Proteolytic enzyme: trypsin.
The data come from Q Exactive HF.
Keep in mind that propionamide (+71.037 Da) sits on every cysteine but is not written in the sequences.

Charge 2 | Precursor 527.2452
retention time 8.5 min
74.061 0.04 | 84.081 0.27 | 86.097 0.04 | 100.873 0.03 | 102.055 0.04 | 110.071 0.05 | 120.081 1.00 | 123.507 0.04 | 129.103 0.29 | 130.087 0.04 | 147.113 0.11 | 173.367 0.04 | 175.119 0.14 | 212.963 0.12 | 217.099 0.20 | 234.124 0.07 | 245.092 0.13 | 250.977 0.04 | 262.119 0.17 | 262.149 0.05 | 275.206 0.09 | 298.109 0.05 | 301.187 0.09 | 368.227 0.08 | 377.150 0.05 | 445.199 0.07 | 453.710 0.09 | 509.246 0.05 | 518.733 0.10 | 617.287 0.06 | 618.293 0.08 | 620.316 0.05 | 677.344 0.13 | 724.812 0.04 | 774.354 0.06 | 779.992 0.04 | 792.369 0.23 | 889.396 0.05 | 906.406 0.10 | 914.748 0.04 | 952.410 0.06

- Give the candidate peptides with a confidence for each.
  * FNDGTDEKK (99%)

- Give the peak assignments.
  147.11 [y1], 275.21 [y2], 620.32 [y5], 677.34 [y6], 792.37 [y7], 906.41 [y8], 453.71 [y8(2+)], 262.12 [b2], 377.15 [b3], 129.10 [y1-H2O], 130.09 [y1-NH3], 774.35 [y7-H2O], 889.40 [y8-NH3], 445.20 [y8-NH3(2+)], 245.09 [b2-NH3], 234.12 [a2], 518.73 [precursor-NH3(2+)], 74.06 [Imm-T], 84.08 [Imm-K-NH3], 102.06 [Imm-E], 120.08 [Imm-F]

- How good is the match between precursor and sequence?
  Calculated m/z: 527.2460; error: -1.5 ppm.